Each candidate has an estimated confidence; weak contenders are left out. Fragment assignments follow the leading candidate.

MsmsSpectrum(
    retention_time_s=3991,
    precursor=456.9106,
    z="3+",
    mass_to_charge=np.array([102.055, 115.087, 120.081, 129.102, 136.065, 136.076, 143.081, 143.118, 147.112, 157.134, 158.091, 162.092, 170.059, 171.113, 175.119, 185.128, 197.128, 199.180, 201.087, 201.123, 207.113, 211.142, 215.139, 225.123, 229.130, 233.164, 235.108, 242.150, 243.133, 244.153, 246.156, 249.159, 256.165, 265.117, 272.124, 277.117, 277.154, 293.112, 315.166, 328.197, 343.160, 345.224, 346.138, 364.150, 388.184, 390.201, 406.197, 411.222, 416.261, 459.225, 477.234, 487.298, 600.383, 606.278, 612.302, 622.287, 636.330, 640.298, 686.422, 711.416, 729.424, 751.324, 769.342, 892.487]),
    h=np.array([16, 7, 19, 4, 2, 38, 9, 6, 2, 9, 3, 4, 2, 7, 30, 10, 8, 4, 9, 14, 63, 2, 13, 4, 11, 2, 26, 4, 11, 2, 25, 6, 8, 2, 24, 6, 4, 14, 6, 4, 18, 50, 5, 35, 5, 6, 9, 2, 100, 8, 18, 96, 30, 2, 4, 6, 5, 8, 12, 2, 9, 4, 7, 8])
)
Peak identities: 175.119 = y1 +R; 246.156 = y2 +A; 345.224 = y3 +V; 416.261 = y4 +A; 487.298 = y5 +A; 244.153 = y5++; 600.383 = y6 +L; 729.424 = y7 +E; 892.487 = y8 +Y; 235.108 = b2 +SF; 364.150 = b3 +E; 477.234 = b4 +L; 640.298 = b5 +Y; 769.342 = b6 +E; 158.091 = y1-NH3; 229.130 = y2-NH3; 328.197 = y3-NH3; 711.416 = y7-H2O; 346.138 = b3-H2O; 459.225 = b4-H2O; 622.287 = b5-H2O; 751.324 = b6-H2O; 207.113 = a2; 612.302 = a5; 115.087 = internal AA-CO; 143.081 = internal AA; 143.118 = internal AV-CO; 157.134 = internal LA-CO; 171.113 = internal AV; 185.128 = internal LA; 215.139 = internal EL-CO; 225.123 = internal EL-H2O; 242.150 = internal AAV; 243.133 = internal EL; 249.159 = internal LY-CO; 256.165 = internal LAA; 265.117 = internal YE-CO; 277.117 = internal FE; 277.154 = internal LY; 293.112 = internal YE; 388.184 = internal ELY-H2O; 390.201 = internal FEL; 406.197 = internal ELY; 102.055 = imm E; 120.081 = imm F; 136.076 = imm Y
Peptide call: SFELYELAAVAR
Certainty: 99%
Modified residues: none; Elemental formula: C63H97N15O19; Share of listed intensity explained: 86%; Cleavages seen: 10 of 11; Observed mass: 1367.710 Da

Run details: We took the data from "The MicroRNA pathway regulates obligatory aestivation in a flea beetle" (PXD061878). Sample organism: Psylliodes chrysocephalus. The sample: material: whole body, adult females (pool of 4). Protein digestion was performed with trypsin. Recorded with HCD fragmentation (instrument: Q Exactive).